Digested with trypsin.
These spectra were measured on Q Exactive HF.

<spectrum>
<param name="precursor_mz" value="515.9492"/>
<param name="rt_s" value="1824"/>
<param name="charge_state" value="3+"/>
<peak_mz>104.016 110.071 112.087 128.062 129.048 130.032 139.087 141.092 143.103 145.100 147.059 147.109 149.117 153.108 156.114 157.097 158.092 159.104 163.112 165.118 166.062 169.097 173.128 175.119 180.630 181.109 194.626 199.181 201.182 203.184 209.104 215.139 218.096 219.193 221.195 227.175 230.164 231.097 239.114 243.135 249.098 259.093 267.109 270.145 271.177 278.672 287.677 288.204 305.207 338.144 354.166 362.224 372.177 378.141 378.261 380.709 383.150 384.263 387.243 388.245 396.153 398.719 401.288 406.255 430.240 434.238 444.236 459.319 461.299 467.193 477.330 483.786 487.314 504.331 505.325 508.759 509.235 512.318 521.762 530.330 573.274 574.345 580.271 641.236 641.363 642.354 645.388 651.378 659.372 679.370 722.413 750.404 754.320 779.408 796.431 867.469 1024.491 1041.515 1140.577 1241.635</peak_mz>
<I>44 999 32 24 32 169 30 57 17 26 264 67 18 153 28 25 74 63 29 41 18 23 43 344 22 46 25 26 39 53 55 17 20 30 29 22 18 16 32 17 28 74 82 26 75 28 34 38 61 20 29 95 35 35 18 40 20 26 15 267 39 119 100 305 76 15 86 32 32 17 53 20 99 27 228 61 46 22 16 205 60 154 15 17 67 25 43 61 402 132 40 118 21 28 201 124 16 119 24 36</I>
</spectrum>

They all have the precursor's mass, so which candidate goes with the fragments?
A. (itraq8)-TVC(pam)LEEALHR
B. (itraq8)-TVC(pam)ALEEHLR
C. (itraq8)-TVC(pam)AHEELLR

Option: C; peptide: (itraq8)-TVC(pam)AHEELLR. A count of matched b and y ions gives 8 for A, 12 for B and 18 for C.

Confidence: 90%
Marked peaks: {"110.071": "imm. H", "659.372": "y5+", "175.119": "y1+", "406.255": "b1+", "505.325": "b2+", "530.330": "y4+", "796.431": "y6+", "679.370": "b3+", "867.469": "y7+", "1041.515": "y8+", "398.719": "y6++", "750.404": "b4+", "401.288": "y3+", "487.314": "b2-H2O+", "444.236": "b5++", "267.109": "int. HE", "271.177": "y2-NH3+", "259.093": "int. EE", "158.092": "y1-NH3+", "641.363": "y5-H2O+", "651.378": "a3+", "508.759": "b6++", "573.274": "b7++", "209.104": "int. AH", "477.330": "a2+", "181.109": "int. AH-CO", "509.235": "int. HEEL", "722.413": "a4+", "396.153": "int. HEE", "288.204": "y2+", "372.177": "int. EEL", "378.141": "int. HEE-H2O", "112.087": "imm. R-NH3", "239.114": "int. HE-CO", "354.166": "int. EEL-H2O", "249.098": "int. HE-H2O", "779.408": "y6-NH3+", "384.263": "y3-NH3+", "199.181": "int. LL-CO", "642.354": "y5-NH3+", "1140.577": "y9+", "227.175": "int. LL", "512.318": "y4-H2O+", "383.150": "int. C(pam)AH", "338.144": "int. AHE", "378.261": "a1+", "243.135": "int. EL", "215.139": "int. EL-CO", "231.097": "int. EE-CO", "1024.491": "y8-NH3+", "434.238": "y7++"}